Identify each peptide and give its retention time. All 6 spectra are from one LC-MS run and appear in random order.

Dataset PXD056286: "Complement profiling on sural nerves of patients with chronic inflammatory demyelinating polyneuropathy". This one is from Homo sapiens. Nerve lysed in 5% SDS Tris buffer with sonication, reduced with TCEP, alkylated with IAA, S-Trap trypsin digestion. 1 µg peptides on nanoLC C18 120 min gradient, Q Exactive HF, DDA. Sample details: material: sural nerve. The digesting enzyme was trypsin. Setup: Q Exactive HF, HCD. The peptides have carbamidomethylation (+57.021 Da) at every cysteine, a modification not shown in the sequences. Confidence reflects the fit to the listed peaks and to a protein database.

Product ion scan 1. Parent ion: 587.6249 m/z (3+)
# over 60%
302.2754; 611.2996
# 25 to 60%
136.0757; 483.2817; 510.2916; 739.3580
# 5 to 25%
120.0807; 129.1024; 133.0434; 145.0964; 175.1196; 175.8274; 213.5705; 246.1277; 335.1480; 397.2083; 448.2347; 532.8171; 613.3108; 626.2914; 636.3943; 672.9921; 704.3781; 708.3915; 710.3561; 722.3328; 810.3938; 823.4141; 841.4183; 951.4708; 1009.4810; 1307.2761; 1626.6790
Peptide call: LPAVEPTDQAQYLCR (prob. 99%)
Fragment assignments: {"y_1": 175.1196, "y_2": 335.1480, "y_3": 448.2347, "y_4": 611.2996, "y_5": 739.3580, "y_6": 810.3938, "y_10++": 626.2914, "b_5": 510.2916, "b_7": 708.3915, "b_8": 823.4141, "b_9": 951.4708, "y_5-NH3": 722.3328, "internal-PAVE": 397.2083, "C(cam) immonium": 133.0434, "Y immonium": 136.0757}
RT: 46.9 min

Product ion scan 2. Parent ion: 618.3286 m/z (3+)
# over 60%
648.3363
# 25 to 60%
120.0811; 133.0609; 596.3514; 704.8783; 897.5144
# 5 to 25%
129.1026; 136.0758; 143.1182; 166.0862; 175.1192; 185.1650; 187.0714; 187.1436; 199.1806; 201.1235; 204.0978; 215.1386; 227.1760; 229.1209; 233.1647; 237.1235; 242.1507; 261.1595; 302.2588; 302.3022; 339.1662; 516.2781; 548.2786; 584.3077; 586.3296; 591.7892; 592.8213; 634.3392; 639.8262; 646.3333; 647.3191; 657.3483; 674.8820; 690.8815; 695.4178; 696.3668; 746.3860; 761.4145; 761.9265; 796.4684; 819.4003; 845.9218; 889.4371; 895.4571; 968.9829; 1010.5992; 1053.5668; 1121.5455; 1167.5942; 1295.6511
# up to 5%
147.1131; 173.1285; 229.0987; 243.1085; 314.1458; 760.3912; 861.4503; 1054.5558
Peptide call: ISHYRPWINQILQAN (prob. 90%)
Fragment assignments: {"y_1": 133.0609, "y_2": 204.0978, "b_2": 201.1235, "b_5": 657.3483, "b_8": 1053.5668, "b_9++": 584.3077, "b_10++": 648.3363, "b_11++": 704.8783, "b_12++": 761.4145, "y_2-NH3": 187.0714, "y_3-H2O": 314.1458, "y_14-H2O++": 861.4503, "b_10-NH3++": 639.8262, "b_11-NH3++": 696.3668, "a_2": 173.1285, "Y immonium": 136.0758}
RT: 55.6 min

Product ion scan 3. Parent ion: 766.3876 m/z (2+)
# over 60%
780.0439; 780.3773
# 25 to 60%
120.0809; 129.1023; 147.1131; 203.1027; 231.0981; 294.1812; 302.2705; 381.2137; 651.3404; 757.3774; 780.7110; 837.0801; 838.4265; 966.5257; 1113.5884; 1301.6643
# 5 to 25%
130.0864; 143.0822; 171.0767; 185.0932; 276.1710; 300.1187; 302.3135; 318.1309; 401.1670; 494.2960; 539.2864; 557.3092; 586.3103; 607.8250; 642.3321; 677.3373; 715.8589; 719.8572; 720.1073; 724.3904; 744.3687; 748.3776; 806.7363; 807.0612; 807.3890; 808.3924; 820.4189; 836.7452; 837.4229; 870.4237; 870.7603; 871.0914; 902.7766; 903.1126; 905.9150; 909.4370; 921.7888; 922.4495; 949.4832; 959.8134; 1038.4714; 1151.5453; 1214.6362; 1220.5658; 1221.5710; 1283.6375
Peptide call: TESTFKNTEISFK (prob. 99%)
Fragment assignments: {"y_1": 147.1131, "y_2": 294.1812, "y_3": 381.2137, "y_4": 494.2960, "y_6": 724.3904, "y_7": 838.4265, "y_8": 966.5257, "y_9": 1113.5884, "y_9++": 557.3092, "y_10": 1214.6362, "y_10++": 607.8250, "y_11": 1301.6643, "y_11++": 651.3404, "y_12++": 715.8589, "b_2": 231.0981, "b_3": 318.1309, "b_7": 808.3924, "b_8": 909.4370, "b_9": 1038.4714, "b_10": 1151.5453, "y_1-H2O": 129.1023, "y_1-NH3": 130.0864, "y_2-H2O": 276.1710, "y_7-H2O": 820.4189, "y_8-NH3": 949.4832, "y_11-H2O": 1283.6375, "y_11-H2O++": 642.3321, "b_3-H2O": 300.1187, "b_4-H2O": 401.1670, "b_11-H2O": 1220.5658, "b_11-NH3": 1221.5710, "a_2": 203.1027, "prec-H2O++": 757.3774, "F immonium": 120.0809}
RT: 27.2 min

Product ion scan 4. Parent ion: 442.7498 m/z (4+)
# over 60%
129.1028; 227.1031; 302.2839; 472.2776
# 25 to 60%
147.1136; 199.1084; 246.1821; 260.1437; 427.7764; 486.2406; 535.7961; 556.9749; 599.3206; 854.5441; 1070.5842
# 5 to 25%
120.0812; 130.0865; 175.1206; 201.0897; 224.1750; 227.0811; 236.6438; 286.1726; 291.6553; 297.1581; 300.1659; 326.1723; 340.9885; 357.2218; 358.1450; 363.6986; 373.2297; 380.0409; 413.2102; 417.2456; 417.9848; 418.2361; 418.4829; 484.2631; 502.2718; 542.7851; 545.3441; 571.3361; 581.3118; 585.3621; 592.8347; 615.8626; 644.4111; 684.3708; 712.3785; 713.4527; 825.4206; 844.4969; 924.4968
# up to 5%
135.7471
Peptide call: VPEMKLPEMKLPEVK (prob. 99%)
Fragment assignments: {"y_1": 147.1136, "y_2": 246.1821, "y_4": 472.2776, "y_4++": 236.6438, "y_5": 585.3621, "y_6": 713.4527, "y_7": 844.4969, "y_9": 1070.5842, "y_9++": 535.7961, "y_14+++": 556.9749, "y_14++++": 417.9848, "b_3": 326.1723, "b_8": 924.4968, "y_1-H2O": 129.1028, "y_1-NH3": 130.0865, "internal-PEM": 358.1450, "internal-MKL": 373.2297, "internal-PEMK": 486.2406, "internal-EMKL": 502.2718, "internal-PEMKL": 599.3206}
RT: 52.6 min

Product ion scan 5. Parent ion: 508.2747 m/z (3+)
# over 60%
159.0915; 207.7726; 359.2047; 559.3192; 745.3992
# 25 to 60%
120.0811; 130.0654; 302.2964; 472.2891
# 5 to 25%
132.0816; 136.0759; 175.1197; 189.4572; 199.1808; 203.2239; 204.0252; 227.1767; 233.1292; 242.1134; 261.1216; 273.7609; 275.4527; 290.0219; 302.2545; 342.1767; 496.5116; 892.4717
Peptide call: LLSGPYFWSLPSR (prob. 99%)
Fragment assignments: {"y_1": 175.1197, "y_3": 359.2047, "y_4": 472.2891, "y_5": 559.3192, "y_6": 745.3992, "y_7": 892.4717, "b_2": 227.1767, "y_3-NH3": 342.1767, "a_2": 199.1808, "internal-PY-CO": 233.1292, "internal-SGP": 242.1134, "internal-PY": 261.1216, "F immonium": 120.0811, "Y immonium": 136.0759, "W immonium": 159.0915}
RT: 81.2 min

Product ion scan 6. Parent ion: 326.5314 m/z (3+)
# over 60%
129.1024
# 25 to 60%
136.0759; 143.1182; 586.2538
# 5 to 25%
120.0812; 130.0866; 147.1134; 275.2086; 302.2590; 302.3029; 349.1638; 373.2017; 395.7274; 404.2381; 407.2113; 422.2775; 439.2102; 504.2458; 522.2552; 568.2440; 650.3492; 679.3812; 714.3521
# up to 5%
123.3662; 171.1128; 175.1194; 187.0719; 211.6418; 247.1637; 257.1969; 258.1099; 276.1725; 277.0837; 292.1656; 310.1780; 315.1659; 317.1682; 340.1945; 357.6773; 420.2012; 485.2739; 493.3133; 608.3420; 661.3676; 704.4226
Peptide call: KKPSDFKK (prob. 85%)
Fragment assignments: {"y_1": 147.1134, "y_2": 275.2086, "y_3": 422.2775, "y_3++": 211.6418, "b_2": 257.1969, "b_2++": 129.1024, "y_1-NH3": 130.0866, "F immonium": 120.0812}
RT: 3.9 min